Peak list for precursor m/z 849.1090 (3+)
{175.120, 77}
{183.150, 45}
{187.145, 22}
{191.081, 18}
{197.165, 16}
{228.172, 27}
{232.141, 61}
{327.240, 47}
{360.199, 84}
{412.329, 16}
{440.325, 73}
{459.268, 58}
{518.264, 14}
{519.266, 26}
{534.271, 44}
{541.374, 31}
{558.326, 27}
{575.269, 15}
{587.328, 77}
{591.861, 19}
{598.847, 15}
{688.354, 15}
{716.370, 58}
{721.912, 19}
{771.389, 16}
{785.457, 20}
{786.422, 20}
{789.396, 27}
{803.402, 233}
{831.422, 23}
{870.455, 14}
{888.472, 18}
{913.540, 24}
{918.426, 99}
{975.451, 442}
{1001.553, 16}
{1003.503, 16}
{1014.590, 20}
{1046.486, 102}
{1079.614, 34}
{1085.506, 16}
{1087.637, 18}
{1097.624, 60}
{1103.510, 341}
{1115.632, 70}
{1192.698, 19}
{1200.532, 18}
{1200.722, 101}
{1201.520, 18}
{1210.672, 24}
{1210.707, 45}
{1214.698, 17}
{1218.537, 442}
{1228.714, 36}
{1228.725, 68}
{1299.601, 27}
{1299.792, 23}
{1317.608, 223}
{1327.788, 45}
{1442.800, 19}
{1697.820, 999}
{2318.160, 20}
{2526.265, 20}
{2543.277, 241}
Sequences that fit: {"KVVITKDETTIVDGAGDSEQVQGR": 0.99}
PTMs: none
Molecular formula: C106H181N31O41
Calculated mass: 2544.3031 Da
Mass error: +0.8 ppm
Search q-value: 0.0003
Protein's organism: Streptomyces rimosus
Observed mass: 2544.305 Da
Assignments:
m/z 175.12: y1
m/z 228.17: b2
m/z 232.14: y2
m/z 327.24: b3
m/z 360.20: y3
m/z 412.33: a4
m/z 440.33: b4
m/z 459.27: y4
m/z 541.37: b5
m/z 558.33: b10^2
m/z 587.33: y5
m/z 716.37: y6
m/z 721.91: b13^2
m/z 803.40: y7
m/z 913.54: b8
m/z 918.43: y8
m/z 975.45: y9
m/z 1014.59: b9
m/z 1046.49: y10
m/z 1085.51: y11-H2O
m/z 1087.64: a10
m/z 1097.62: b10-H2O
m/z 1103.51: y11
m/z 1115.63: b10
m/z 1200.53: y12-H2O
m/z 1200.72: a11
m/z 1201.52: y12-NH3
m/z 1210.71: b11-H2O
m/z 1218.54: y12
m/z 1228.71: b11
m/z 1299.60: y13-H2O
m/z 1299.79: a12
m/z 1317.61: y13
m/z 1327.79: b12
m/z 1442.80: b13
m/z 2318.16: y22

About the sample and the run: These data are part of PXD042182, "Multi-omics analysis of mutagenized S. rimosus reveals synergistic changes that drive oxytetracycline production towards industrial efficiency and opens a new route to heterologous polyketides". Sample origin: Streptomyces rimosus subsp. rimosus. Experimental condition: material: cells. The protease here was trypsin. The instrument used was Q Exactive HF. The software merged each recognised isotope cluster into one peak at charge 1.